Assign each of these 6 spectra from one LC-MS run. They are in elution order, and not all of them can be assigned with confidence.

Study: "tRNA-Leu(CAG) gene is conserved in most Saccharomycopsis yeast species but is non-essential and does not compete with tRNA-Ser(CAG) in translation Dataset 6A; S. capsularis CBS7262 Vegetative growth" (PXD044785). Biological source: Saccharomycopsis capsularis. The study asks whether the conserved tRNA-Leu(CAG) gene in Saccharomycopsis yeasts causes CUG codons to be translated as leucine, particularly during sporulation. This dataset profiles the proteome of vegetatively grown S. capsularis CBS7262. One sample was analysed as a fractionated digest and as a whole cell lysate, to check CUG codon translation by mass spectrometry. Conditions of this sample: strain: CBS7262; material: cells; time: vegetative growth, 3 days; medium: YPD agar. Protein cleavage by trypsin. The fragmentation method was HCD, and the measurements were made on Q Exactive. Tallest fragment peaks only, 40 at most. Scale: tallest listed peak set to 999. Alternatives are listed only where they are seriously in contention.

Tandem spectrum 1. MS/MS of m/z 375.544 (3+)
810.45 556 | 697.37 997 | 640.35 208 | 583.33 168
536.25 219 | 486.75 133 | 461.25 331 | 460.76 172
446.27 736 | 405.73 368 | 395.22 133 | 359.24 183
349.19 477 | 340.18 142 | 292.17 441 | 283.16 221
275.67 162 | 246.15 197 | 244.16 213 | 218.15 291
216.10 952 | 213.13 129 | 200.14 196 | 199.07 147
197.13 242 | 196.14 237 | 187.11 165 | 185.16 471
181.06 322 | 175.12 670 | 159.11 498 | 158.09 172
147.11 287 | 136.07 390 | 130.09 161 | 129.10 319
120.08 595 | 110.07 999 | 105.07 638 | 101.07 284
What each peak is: no ion series assigned
Possible peptides: unknown

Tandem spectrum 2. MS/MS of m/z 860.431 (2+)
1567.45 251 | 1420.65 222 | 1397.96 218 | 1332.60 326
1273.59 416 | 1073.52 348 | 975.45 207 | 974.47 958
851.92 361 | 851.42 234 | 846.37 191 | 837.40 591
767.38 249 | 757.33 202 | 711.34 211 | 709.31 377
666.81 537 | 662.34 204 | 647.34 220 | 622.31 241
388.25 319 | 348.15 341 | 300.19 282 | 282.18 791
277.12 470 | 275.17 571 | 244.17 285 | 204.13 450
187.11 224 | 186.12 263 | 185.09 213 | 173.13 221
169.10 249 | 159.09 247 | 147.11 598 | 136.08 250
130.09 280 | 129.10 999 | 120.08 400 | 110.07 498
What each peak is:
y1 +K	147.11
y2 +G	204.13
y3 +A	275.17
y4 +I	388.25
y6 +PD(na)	622.31
y9 +GSA	837.40
y10 +H	974.47
y11 +V	1073.52
y13 +EA	1273.59
y14 +F	1420.65
y15^2 +I	767.38
b2 +VS	187.11
b3 +I	300.19
b6 +FEA	647.34
b13	1332.60
b13^2	666.81
y1-H2O	129.10
y1-NH3	130.09
y2-H2O	186.12
b2-H2O	169.10
b3-H2O	282.18
parent-H2O^2	851.42
parent-NH3^2	851.92
int. FE	277.12
int. FEA	348.15
immonium H	110.07
immonium F	120.08
Possible peptides:
1. VSIFEAVHGSAPDIAGK and a sodium ion in place of a proton (+21.982 Da), position not fixed by the fragments (prob. 0.90)

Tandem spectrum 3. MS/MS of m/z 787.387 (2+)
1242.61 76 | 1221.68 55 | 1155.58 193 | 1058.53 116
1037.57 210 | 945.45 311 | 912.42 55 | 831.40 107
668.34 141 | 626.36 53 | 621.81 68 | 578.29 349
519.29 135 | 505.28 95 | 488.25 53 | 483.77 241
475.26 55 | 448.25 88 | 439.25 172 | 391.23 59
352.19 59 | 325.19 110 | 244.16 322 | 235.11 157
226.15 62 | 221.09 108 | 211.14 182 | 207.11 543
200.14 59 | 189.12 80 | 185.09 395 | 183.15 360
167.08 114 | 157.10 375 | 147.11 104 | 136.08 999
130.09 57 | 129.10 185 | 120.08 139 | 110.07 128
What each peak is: no ion series assigned
Possible peptides: no confident match

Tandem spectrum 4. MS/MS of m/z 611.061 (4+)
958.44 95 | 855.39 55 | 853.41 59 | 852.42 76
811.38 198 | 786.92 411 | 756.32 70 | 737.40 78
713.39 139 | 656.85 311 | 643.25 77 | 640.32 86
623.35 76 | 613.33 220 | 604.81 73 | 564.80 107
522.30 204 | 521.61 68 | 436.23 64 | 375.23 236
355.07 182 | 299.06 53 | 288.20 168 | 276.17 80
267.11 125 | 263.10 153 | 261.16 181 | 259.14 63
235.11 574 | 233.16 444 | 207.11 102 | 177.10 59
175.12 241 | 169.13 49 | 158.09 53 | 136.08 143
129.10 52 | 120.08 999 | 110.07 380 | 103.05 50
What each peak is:
y1 +R	175.12
y2 +T	276.17
y3 +V	375.23
y4 +F	522.30
y5 +T	623.35
y6 +N	737.40
y7 +D	852.42
b2 +HE	267.11
b6	643.25
b7 +L	756.32
b8 +V	855.39
y1-NH3	158.09
y2-NH3	259.14
int. FD-CO	235.11
int. FD	263.10
immonium H	110.07
immonium F	120.08
Possible peptides:
1. HEGGFDLVHIK(cam)DALDNTFVTR (prob. 0.55)
2. HEGGFDLVH(cam)IKDALDNTFVTR (prob. 0.10)
Too few site-determining ions to place the modification firmly.

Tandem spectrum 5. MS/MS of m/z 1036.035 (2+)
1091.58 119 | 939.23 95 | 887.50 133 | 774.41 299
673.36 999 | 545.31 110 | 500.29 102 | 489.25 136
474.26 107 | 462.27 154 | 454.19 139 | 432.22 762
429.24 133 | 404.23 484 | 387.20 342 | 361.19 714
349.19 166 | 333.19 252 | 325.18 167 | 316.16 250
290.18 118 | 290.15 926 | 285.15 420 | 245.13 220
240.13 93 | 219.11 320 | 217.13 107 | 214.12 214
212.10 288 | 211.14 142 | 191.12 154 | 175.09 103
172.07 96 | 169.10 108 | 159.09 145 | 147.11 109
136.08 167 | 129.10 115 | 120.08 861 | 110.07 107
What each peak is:
y1 +K	147.11
y2 +W	333.19
y5 +P(ox)NL	673.36
y6 +T	774.41
y7 +L	887.50
y9 +GF	1091.58
b3 +AAF	290.15
b4 +A	361.19
b5 +A	432.22
b6 +I	545.31
y1-H2O	129.10
y2-NH3	316.16
y3-NH3	429.24
a5	404.23
int. GN	172.07
int. AF-CO	191.12
int. AF	219.11
int. IGN	285.15
immonium F	120.08
immonium Y	136.08
immonium W	159.09
Possible peptides:
1. AAFAAIGNTYGFLTP(ox)NLWK (prob. 0.45)
2. AAFAAIGNTYGFLTPNLW(ox)K (prob. 0.25)
Too few site-determining ions to place the modification firmly.

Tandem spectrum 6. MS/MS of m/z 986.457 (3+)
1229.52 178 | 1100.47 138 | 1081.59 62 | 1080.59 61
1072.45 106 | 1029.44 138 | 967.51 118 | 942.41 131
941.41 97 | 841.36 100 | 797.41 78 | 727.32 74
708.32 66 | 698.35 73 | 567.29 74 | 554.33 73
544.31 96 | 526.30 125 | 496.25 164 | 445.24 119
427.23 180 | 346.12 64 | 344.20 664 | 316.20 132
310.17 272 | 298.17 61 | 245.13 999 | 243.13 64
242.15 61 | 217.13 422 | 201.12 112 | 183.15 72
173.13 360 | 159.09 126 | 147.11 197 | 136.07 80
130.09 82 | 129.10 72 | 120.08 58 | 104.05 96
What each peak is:
y1 +K	147.11
y2 +Y	310.17
y3 +W	496.25
y4 +A	567.29
y5 +C(cam)	727.32
y6 +N	841.36
y7 +T	942.41
y8 +S	1029.44
y9 +A	1100.47
y10 +E	1229.52
b2 +TV	201.12
b3 +P	298.17
b4 +F	445.24
b5 +V	544.31
y1-H2O	129.10
y1-NH3	130.09
b4-H2O	427.23
b5-H2O	526.30
a2	173.13
int. PF-CO	217.13
int. IE	243.13
int. PF	245.13
int. VPF	344.20
int. NC(cam)A	346.12
int. PFVPI	554.33
immonium M	104.05
immonium F	120.08
immonium Y	136.07
immonium W	159.09
Possible peptides:
1. TVPFVPISGWNGDNMIEASTNC(cam)AWYK (prob. 0.75)